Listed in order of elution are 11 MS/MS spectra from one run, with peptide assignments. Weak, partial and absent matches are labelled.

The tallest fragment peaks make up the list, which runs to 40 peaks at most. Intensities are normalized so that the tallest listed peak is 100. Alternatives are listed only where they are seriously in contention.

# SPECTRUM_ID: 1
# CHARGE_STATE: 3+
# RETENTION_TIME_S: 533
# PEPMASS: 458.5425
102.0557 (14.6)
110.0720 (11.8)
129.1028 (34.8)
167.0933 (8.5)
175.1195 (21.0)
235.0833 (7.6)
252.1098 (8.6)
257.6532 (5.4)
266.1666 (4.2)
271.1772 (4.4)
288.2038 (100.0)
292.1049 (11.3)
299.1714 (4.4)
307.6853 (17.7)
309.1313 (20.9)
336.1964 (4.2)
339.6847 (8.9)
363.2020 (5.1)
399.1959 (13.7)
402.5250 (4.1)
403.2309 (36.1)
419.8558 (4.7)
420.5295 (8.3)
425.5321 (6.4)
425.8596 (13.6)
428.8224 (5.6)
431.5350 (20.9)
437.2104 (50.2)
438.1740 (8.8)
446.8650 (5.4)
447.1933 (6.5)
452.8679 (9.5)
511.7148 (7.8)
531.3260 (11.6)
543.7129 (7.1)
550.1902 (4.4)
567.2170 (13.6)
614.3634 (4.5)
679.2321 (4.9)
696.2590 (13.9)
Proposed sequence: NH[Carbamidomethyl]EEEM[Oxidation]KDLR
Reliability: leaning
Matched peaks:
- y2, 288.2038
- p-64^3+, 437.2104
- y3, 403.2309
- y1, 175.1195
- b2, 309.1313
- y5-64^2+, 307.6853
- E immonium, 102.0557
- b5, 696.2590
- b4, 567.2170
- H immonium, 110.0720
- y4, 531.3260
- b2-17, 292.1049
- p-17^3+, 452.8679
- y5^2+, 339.6847
- b3, 438.1740
- y9^3+, 420.5295
- b8^2+, 543.7129
- y4-17^2+, 257.6532
- b5-17, 679.2321
- y5-64, 614.3634
- b4-17, 550.1902
- y2-17, 271.1772
- y4^2+, 266.1666

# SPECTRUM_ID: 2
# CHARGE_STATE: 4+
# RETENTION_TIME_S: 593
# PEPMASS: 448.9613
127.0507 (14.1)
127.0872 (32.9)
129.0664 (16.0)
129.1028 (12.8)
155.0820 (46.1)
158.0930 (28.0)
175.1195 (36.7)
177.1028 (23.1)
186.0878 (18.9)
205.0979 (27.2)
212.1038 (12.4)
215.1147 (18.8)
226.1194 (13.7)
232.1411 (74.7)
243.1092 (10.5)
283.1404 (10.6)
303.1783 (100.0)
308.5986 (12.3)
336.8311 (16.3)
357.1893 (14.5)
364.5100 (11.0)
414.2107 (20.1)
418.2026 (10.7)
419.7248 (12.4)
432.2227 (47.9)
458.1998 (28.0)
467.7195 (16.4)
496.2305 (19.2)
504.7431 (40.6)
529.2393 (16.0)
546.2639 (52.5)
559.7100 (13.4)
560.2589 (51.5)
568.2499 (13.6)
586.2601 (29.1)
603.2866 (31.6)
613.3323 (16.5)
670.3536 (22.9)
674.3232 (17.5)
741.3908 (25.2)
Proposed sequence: FGQGAHH[Carbamidomethyl]AAGQAGNEAGR
Reliability: doubtful
Other candidates: FGQGAH[Carbamidomethyl]HAAGQAGNEAGR [doubtful]
Matched peaks (top candidate):
- y3, 303.1783
- y2, 232.1411
- y5, 546.2639
- b11^2+, 560.2589
- y4, 432.2227
- y1, 175.1195
- y6, 603.2866
- y6-17, 586.2601
- y1-17, 158.0930
- b2, 205.0979
- a2, 177.1028
- y4-18, 414.2107
- b10^2+, 496.2305
- int. GQ, 186.0878
- y2-17, 215.1147
- y7, 674.3232
- b9^2+, 467.7195
- int. GA, 129.0664
- y5-17, 529.2393
- int. GQG, 243.1092

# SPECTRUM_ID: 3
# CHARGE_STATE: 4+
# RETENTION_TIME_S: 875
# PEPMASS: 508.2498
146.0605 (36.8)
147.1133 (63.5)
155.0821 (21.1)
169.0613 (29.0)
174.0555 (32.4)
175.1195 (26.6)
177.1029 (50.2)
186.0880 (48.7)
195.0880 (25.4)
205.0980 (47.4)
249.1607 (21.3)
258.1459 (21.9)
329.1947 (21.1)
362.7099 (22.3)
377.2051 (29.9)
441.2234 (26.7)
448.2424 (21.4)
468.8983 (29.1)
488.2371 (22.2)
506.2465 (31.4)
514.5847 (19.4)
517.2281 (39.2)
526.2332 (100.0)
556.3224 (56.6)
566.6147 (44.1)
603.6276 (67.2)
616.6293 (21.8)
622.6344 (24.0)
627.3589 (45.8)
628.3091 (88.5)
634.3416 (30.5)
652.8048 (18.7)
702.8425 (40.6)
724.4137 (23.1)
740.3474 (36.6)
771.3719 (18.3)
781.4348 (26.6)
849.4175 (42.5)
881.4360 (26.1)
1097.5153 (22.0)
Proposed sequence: FGQGVHHGLSEGW[Trp->Kynurenin]KETEK
Reliability: fairly confident
Matched peaks:
- y17^3+, 628.3091
- y1, 147.1133
- a2, 177.1029
- int. GQ, 186.0880
- b2, 205.0980
- y15^3+, 566.6147
- y15^2+, 849.4175
- y12^2+, 702.8425
- y4, 506.2465
- y5, 634.3416
- y3, 377.2051
- y12^3+, 468.8983
- y7^2+, 441.2234
- y7, 881.4360
- int. HG, 195.0880
- y4-18, 488.2371
- y9, 1097.5153
- y2-18, 258.1459
- y13^3+, 514.5847
- y13^2+, 771.3719

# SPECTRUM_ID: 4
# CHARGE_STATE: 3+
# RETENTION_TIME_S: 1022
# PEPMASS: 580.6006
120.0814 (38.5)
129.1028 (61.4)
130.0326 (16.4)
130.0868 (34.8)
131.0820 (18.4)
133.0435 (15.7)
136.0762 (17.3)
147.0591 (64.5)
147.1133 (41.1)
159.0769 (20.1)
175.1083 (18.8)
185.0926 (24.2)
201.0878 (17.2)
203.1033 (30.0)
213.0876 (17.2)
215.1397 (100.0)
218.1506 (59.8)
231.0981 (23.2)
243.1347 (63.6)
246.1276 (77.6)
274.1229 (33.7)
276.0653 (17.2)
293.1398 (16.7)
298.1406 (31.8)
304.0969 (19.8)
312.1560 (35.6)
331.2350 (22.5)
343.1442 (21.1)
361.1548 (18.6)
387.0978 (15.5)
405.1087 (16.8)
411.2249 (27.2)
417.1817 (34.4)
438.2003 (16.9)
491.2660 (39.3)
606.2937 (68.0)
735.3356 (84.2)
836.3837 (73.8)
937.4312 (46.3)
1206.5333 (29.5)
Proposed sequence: IEC[Propionamide]VSAETTEDC[Carbamidomethyl]IAK
Reliability: fairly confident
Matched peaks:
- a2, 215.1397
- y6, 735.3356
- int. C[Propionamide]V-28, 246.1276
- y7, 836.3837
- y5, 606.2937
- b2, 243.1347
- y1-18, 129.1028
- y2, 218.1506
- y8, 937.4312
- y1, 147.1133
- y4, 491.2660
- y1-17, 130.0868
- b3, 417.1817
- int. C[Propionamide]V, 274.1229
- int. TT, 203.1033
- y11-18, 1206.5333
- int. TT-18, 185.0926
- int. ET, 231.0981
- y3, 331.2350
- int. C[Propionamide]VS-18, 343.1442
- int. SA, 159.0769
- int. EC[Propionamide], 304.0969
- int. TT-28, 175.1083
- int. C[Propionamide]VS, 361.1548
- int. SA-28, 131.0820
- int. ET-18, 213.0876
- int. AE, 201.0878
- int. DC[Carbamidomethyl], 276.0653
- int. EDC[Carbamidomethyl], 405.1087
- C(cam) immonium, 133.0435
- int. EDC[Carbamidomethyl]-18, 387.0978

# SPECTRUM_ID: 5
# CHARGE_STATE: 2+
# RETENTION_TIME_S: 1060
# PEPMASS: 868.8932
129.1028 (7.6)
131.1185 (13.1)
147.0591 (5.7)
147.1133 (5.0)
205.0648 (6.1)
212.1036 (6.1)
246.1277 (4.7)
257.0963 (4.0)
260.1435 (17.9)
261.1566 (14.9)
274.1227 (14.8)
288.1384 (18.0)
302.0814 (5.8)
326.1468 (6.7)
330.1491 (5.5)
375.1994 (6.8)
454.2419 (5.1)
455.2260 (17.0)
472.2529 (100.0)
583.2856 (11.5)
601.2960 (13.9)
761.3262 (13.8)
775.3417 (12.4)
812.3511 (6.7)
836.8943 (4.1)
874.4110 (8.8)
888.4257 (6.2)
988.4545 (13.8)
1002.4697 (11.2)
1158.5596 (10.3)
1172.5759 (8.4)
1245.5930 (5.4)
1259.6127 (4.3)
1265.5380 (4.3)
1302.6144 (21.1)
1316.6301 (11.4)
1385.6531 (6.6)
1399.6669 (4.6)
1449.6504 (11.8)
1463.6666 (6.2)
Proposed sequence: LC[Carbamidomethyl]M[Oxidation]GSGLNLC[Propionamide]EPNNK
Reliability: fairly confident
Matched peaks:
- y4, 472.2529
- int. LC[Propionamide], 288.1384
- int. LC[Propionamide]-28, 260.1435
- y4-17, 455.2260
- y2, 261.1566
- b2, 274.1227
- y5, 601.2960
- y6, 775.3417
- y5-18, 583.2856
- y12, 1316.6301
- y8, 1002.4697
- y10, 1172.5759
- y1-18, 129.1028
- y3, 375.1994
- y14^2+, 812.3511
- int. PNN, 326.1468
- y7, 888.4257
- y13, 1463.6666
- int. PN, 212.1036
- int. M[Oxidation]G, 205.0648
- y4-18, 454.2419
- y1, 147.1133
- a2, 246.1277
- y13-64, 1399.6669
- y11, 1259.6127
- b11, 1265.5380
- p-64^2+, 836.8943

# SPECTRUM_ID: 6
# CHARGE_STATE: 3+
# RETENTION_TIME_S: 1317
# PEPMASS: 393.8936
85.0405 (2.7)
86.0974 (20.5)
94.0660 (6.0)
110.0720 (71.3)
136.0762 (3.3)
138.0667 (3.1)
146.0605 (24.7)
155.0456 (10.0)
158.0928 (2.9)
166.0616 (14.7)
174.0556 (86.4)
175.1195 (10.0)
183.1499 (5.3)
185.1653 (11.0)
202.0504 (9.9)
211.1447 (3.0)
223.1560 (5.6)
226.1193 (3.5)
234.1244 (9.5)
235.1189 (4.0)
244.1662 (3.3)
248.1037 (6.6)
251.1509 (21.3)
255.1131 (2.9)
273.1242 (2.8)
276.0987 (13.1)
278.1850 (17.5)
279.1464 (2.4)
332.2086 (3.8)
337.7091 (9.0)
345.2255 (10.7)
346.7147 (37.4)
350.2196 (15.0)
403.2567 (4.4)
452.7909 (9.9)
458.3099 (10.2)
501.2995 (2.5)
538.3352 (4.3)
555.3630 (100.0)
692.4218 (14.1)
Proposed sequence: GW[Dioxidation]VIHPLGLR
Reliability: fairly confident
Matched peaks:
- y5, 555.3630
- H immonium, 110.0720
- y6^2+, 346.7147
- int. IH, 251.1509
- L/I immonium, 86.0974
- y5^2+, 278.1850
- int. VIH, 350.2196
- y6, 692.4218
- b2, 276.0987
- y3, 345.2255
- y4, 458.3099
- y1, 175.1195
- y8^2+, 452.7909
- a2, 248.1037
- int. IH-28, 223.1560
- int. PL-28, 183.1499
- y7^2+, 403.2567
- y5-17, 538.3352
- int. HP, 235.1189
- int. PL, 211.1447
- y1-17, 158.0928

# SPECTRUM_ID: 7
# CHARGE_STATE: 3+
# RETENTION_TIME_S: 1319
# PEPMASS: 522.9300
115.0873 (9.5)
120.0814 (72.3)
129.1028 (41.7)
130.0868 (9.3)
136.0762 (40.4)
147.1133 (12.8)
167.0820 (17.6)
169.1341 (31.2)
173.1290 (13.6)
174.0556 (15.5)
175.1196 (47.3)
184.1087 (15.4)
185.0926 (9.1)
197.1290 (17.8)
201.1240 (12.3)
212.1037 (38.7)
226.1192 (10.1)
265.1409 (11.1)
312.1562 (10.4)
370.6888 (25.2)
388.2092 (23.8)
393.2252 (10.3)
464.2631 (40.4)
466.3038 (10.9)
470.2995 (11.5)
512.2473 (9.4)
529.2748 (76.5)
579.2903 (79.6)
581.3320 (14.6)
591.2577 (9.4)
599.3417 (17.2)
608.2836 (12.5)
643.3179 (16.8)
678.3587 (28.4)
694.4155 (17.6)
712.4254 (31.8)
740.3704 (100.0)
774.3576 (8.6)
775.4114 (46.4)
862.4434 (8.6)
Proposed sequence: W[Dioxidation]KNFPSPVDAAFR
Reliability: fairly confident
Matched peaks:
- y5, 579.2903
- F immonium, 120.0814
- y1, 175.1196
- y7, 775.4114
- y4, 464.2631
- y6, 678.3587
- y7^2+, 388.2092
- b4, 608.2836
- int. PVD, 312.1562
- y3, 393.2252
- b4-17, 591.2577
- b6-18, 774.3576
- y8, 862.4434

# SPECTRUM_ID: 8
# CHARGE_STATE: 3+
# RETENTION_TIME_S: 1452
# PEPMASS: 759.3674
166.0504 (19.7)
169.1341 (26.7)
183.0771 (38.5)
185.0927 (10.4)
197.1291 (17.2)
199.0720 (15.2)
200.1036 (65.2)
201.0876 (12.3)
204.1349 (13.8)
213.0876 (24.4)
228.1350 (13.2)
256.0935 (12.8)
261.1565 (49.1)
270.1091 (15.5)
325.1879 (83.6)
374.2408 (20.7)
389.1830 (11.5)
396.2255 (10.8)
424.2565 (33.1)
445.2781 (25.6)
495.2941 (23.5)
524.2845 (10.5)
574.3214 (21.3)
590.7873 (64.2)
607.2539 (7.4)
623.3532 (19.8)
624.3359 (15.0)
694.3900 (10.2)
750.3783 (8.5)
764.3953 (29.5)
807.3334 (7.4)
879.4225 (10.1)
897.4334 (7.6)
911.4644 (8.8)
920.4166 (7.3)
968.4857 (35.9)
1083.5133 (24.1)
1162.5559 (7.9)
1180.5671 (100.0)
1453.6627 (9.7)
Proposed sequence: AQPVQVAEGSEPDGFW[Trp->Kynurenin]EALGGK
Reliability: fairly confident
Matched peaks:
- y11, 1180.5671
- int. QPV, 325.1879
- b2, 200.1036
- y11^2+, 590.7873
- y3, 261.1565
- b2-17, 183.0771
- y9, 968.4857
- int. PVQV, 424.2565
- y7, 764.3953
- int. PV-28, 169.1341
- y5, 445.2781
- int. PD, 213.0876
- y10, 1083.5133
- int. PVQVA, 495.2941
- y6, 574.3214
- y4, 374.2408
- b6, 623.3532
- int. PV, 197.1291
- int. PDG, 270.1091
- int. PVQVAE, 624.3359
- y2, 204.1349
- int. VQ, 228.1350
- int. AE, 201.0876
- b4, 396.2255
- b5, 524.2845
- int. PD-28, 185.0927
- b7, 694.3900
- y14, 1453.6627
- y8, 911.4644
- y11-18, 1162.5559
- int. PDGFW[Trp->Kynurenin], 607.2539

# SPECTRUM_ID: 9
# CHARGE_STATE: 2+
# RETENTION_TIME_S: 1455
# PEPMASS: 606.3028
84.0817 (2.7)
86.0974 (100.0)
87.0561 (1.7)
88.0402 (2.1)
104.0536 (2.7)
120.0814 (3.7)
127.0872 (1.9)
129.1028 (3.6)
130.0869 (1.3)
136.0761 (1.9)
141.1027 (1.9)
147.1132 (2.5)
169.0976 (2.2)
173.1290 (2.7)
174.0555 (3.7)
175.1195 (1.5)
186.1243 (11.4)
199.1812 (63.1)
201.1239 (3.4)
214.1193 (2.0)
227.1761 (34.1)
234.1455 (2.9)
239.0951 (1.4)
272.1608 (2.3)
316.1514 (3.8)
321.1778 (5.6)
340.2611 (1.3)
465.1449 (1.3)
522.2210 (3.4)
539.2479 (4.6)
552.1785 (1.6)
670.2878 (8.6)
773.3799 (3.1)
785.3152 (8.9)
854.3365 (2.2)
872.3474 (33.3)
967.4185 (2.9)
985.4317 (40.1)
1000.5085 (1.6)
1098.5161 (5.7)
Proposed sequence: LLLSDMW[Dioxidation]SSK
Reliability: fairly confident
Matched peaks:
- L/I immonium, 86.0974
- a2, 199.1812
- y8, 985.4317
- b2, 227.1761
- y7, 872.3474
- y6, 785.3152
- y5, 670.2878
- y9, 1098.5161
- y3, 321.1778
- y4, 539.2479
- int. LSD, 316.1514
- y1-18, 129.1028
- y4-17, 522.2210
- int. LS, 201.1239
- y8-18, 967.4185
- y2, 234.1455
- M immonium, 104.0536
- K-17 immonium, 84.0817
- int. LS-28, 173.1290
- y1, 147.1132
- y7-18, 854.3365
- D immonium, 88.0402
- int. SDMW[Dioxidation], 552.1785
- b3, 340.2611
- y1-17, 130.0869
- int. DMW[Dioxidation], 465.1449

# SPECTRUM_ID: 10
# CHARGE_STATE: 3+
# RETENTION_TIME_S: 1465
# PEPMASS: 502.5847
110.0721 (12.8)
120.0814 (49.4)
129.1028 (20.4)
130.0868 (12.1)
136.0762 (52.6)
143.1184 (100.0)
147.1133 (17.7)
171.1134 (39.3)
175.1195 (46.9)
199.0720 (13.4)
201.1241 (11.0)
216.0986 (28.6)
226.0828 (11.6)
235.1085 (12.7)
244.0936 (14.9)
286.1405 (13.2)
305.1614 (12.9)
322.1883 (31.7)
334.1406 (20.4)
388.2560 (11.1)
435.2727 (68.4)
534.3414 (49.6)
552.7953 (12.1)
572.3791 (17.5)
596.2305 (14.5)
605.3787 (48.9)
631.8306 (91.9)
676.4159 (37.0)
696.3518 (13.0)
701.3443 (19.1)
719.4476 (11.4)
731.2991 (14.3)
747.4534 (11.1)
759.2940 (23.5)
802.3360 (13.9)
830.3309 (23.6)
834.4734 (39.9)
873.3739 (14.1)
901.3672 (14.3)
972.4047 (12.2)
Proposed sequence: unknown

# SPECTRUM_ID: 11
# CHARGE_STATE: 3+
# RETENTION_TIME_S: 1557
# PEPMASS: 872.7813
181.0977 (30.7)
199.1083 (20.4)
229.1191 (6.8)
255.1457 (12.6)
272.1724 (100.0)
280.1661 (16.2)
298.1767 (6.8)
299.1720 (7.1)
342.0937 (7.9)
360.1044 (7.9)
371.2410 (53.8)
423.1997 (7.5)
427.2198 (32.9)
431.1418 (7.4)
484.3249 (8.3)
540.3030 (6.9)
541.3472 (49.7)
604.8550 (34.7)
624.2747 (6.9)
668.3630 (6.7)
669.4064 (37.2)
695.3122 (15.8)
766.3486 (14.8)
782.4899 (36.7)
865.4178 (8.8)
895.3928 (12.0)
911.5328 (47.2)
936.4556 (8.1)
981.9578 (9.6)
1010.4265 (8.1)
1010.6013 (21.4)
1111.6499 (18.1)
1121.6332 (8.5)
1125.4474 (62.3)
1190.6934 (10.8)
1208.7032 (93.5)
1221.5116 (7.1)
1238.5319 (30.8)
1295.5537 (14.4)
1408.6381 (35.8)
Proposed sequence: no peptide assigned

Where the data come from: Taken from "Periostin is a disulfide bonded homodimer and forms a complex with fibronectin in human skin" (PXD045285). The sample was prepared from Homo sapiens. Digest: trypsin. Spectra were acquired by HCD fragmentation; the instrument was Orbitrap Eclipse.